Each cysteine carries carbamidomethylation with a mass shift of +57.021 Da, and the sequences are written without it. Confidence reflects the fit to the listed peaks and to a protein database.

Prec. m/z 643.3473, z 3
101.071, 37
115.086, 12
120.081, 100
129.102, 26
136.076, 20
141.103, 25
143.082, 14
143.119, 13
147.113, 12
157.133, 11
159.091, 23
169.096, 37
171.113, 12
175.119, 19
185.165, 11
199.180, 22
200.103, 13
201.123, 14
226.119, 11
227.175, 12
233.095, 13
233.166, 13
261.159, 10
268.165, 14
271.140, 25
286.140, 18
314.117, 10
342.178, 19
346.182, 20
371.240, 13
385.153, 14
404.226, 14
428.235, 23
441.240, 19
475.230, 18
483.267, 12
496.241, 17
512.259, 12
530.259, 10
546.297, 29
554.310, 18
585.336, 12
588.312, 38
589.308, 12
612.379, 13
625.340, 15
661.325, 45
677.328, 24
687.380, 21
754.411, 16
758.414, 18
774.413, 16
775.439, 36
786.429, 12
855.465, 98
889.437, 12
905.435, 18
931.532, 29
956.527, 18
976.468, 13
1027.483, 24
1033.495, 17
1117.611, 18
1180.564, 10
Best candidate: AAQAVLAEFATPAVIEGGGR 99%
Mods: none
Molecular formula: C85H138N24O27
Error: +1.9 ppm
Matched intensity: 40%
Cleavages seen: 13 of 19
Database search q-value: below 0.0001
Neutral mass: 1927.020 Da
Stretches of unproven order: L6-E8, F9-A10
Fragment annotation: 101.07 immonium Q, 115.09 a_2, 120.08 immonium F, 143.08 b_2, 175.12 y_1, 268.17 internal PAV, 271.14 b_3, 342.18 b_4, 346.18 y_4, 428.24 y_9²⁺, 441.24 b_5, 475.23 y_5, 588.31 y_6, 687.38 y_7, 754.41 b_8, 758.41 y_8, 855.47 y_9, 956.53 y_10
Likely interfering peptide: EMAAFAQFGSDLDAATQR, charge 3, m/z 643.63; its peaks: 404.23 y_3, 546.30 y_5, 661.33 y_6, 774.41 y_7, 889.44 y_8, 976.47 y_9, 1033.50 y_10, 1180.56 y_11

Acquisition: Proteins were cut into peptides with trypsin. Acquired on Orbitrap Exploris 480 with HCD.